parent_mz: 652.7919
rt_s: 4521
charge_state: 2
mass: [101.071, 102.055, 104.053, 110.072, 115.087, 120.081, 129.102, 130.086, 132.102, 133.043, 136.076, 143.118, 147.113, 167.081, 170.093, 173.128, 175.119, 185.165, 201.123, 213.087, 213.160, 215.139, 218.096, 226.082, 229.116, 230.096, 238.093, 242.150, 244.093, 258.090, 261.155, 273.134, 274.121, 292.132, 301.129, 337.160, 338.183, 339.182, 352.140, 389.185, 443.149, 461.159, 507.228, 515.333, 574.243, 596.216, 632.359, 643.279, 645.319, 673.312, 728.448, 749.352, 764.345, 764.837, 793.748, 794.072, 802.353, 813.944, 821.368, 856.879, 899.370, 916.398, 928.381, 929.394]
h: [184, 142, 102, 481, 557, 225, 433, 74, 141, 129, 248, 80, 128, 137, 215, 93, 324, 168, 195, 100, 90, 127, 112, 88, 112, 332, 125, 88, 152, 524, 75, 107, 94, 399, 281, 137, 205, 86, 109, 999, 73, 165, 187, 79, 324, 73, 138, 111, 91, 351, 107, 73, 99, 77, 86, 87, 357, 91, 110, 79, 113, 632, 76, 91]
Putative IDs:
1) HYC[Carbamidomethyl]IVENPC[Carbamidomethyl]L, 0.99
PTMs: carbamidomethylation on C3 and carbamidomethylation on C9 | Share of listed intensity explained: 59% | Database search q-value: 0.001 | From protein: Major vault protein (NEMVEDRAFT_v1g190506, A7SJL4) | Species: Nematostella vectensis | Measured neutral mass: 1303.569 Da | Peptide ends: one end was not made by the enzyme | Residues the ladder does not order: H1-Y2
Peaks accounted for: 102.055 (immonium E), 110.072 (immonium H), 132.102 (y1), 133.043 (immonium C(cam)), 136.076 (immonium Y), 185.165 (internal-IV-CO), 201.123 (internal-VE-CO), 213.160 (internal-IV), 226.082 (internal-EN-H2O), 229.116 (internal-VE), 230.096 (internal-PC[Carbamidomethyl]-CO), 244.093 (internal-EN), 258.090 (internal-PC[Carbamidomethyl]), 273.134 (a2), 274.121 (y2-H2O), 292.132 (y2), 301.129 (b2), 337.160 (b5^2), 389.185 (y3), 443.149 (b3-H2O), 461.159 (b3), 507.228 (b8^2), 574.243 (b4), 645.319 (a5), 673.312 (b5), 802.353 (b6), 899.370 (b7-NH3), 916.398 (b7)

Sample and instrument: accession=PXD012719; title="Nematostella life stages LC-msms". The sample originates from Nematostella vectensis. The peptides come from proteins digested with trypsin. Acquisition: HCD on Q Exactive.